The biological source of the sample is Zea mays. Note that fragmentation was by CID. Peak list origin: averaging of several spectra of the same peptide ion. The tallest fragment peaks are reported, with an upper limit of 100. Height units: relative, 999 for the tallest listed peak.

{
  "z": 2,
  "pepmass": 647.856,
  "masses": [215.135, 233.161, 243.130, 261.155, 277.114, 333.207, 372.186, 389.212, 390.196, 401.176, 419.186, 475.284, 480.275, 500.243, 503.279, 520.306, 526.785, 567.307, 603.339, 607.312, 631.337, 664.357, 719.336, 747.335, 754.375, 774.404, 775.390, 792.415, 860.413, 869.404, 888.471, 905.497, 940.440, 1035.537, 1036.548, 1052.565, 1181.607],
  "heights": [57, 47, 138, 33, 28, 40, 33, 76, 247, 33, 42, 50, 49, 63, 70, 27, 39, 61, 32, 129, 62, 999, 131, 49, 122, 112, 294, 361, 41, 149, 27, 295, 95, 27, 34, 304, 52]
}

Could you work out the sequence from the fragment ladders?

Neutral mass 1293.697 Da (precursor m/z 647.856, 2+).

The y series goes from the C-terminus, and its starting value is water plus a proton (19.018):
y 333.207: +314.189 = maybe K + W; order not shown
y 480.275: +147.068 = F
y 567.307: +87.032 = S
y 664.357: +97.050 = P
y 792.415: +128.058 = Q
y 905.497: +113.082 = L/I
y 1052.565: +147.068 = F
y 1181.607: +129.042 = E
Step from the final y ion to the whole peptide (MH+): 113.10 = L/I

In the b series, reading runs from the N-terminus and begins at a proton (1.007):
b2 243.130: +242.123 = maybe E + L/I, or K + N; order not shown
b3 390.196: +147.066 = F
b4 503.279: +113.083 = L/I
b5 631.337: +128.058 = Q

Partial sequence: LEFLQPSF(314.189 Da). Read L as L or I.

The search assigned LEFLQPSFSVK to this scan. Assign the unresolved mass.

SVK accounts for the 314.189 gap (calc. 314.195).
Whole peptide: calculated 1293.697 Da, measured 1293.697.

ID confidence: 0.99
Annotated peaks: 664.357 = y_6, 792.415 = y_7, 1052.565 = y_9, 905.497 = y_8, 775.390 = y_7-NH3, 390.196 = b_3, 243.130 = b_2, 774.404 = y_7-H2O, 389.212 = int. FLQ, 503.279 = b_4, 631.337 = b_5, 567.307 = y_5, 215.135 = a_2, 1181.607 = y_10, 475.284 = a_4, 480.275 = y_4, 233.161 = int. FL-CO, 419.186 = int. PSFS, 333.207 = y_3, 526.785 = y_9²⁺, 1036.548 = y_9-NH3 isotope, 372.186 = b_3-H2O, 261.155 = int. FL, 603.339 = a_5, 277.114 = int. EF, 1035.537 = y_9-NH3, 888.471 = y_8-NH3